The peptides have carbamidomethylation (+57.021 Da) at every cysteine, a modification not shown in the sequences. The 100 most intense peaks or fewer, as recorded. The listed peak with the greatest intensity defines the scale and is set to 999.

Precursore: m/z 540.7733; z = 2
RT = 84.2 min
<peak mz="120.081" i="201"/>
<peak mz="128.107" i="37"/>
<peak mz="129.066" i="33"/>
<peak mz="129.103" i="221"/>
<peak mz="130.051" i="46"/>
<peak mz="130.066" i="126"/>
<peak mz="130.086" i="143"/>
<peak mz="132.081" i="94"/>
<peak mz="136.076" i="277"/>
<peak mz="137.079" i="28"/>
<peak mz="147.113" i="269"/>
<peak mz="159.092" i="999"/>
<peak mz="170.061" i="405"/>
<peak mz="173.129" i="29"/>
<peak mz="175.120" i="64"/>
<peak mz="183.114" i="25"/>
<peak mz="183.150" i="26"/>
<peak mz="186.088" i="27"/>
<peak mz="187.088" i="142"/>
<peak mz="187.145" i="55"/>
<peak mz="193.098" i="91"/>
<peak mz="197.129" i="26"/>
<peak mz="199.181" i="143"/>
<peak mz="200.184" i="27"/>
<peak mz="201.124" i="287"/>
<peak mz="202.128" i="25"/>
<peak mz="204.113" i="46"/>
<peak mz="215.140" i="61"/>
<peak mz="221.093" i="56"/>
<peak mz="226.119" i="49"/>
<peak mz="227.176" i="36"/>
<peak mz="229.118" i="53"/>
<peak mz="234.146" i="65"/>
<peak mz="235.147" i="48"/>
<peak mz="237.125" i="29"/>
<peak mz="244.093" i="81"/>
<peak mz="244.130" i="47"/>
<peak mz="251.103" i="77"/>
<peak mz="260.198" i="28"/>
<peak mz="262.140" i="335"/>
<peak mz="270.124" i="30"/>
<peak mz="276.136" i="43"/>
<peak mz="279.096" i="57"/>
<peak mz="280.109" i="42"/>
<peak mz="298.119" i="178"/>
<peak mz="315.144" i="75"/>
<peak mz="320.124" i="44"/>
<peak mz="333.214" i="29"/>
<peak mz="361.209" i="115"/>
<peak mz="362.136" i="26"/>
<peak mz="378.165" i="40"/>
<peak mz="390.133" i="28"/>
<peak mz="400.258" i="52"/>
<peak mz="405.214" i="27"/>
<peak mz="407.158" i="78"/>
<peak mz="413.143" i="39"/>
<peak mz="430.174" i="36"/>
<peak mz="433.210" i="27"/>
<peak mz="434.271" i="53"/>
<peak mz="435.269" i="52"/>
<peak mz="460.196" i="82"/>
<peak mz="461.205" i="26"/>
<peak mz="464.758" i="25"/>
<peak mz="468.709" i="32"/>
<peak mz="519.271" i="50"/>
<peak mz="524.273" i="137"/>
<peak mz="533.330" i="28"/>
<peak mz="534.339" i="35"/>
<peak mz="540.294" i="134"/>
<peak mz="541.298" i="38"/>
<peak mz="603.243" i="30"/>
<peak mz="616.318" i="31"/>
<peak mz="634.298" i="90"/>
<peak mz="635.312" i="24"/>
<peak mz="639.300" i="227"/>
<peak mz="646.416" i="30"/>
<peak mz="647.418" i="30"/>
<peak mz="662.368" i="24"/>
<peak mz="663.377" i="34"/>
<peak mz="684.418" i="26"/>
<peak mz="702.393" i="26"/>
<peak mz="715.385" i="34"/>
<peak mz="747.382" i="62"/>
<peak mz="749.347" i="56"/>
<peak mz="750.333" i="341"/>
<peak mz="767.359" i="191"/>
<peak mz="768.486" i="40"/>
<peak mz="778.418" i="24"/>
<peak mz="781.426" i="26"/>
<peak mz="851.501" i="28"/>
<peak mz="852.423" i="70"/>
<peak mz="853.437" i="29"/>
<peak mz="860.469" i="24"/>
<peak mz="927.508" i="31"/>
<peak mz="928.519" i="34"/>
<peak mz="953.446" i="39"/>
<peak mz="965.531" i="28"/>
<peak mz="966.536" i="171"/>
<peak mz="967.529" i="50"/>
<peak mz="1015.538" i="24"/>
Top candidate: DIGQEMFLK
Est. probability: 0.90
Not ruled out: none close
Modified residues: none
Molecular formula: C48H77N11O15S
Source protein: Carboxylic ester hydrolase (A0A8R1WJB6)
Location: 300-308
Organism: Bombyx mori
Measured neutral mass: 1079.532 Da
Order taken from the database: G3-F7
Matched peaks: 120.081 imm. F, 129.103 y1-H2O, 130.086 y1-NH3, 147.113 y1, 201.124 a2, 202.128 a2 isotope, 229.118 b2, 260.198 y2, 852.423 y7, 965.531 y8
Probable second peptide in the scan: GYLIDALCR (2+), giving 175.120 y1, 221.093 b2, 519.271 y4, 634.298 y5, 747.382 y6, 860.469 y7

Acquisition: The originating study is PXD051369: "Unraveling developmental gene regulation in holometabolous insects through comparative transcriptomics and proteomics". Material from Bombyx mori was analysed. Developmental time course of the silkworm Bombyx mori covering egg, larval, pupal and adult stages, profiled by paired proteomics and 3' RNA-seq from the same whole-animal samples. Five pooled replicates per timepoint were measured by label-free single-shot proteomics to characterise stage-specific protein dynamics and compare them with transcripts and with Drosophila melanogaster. Experimental condition: material: whole animal; time: pupa, day 3 post-pupation; stage: pupa. Digest: trypsin. MS2 spectra: HCD, acquired on Orbitrap Exploris 480.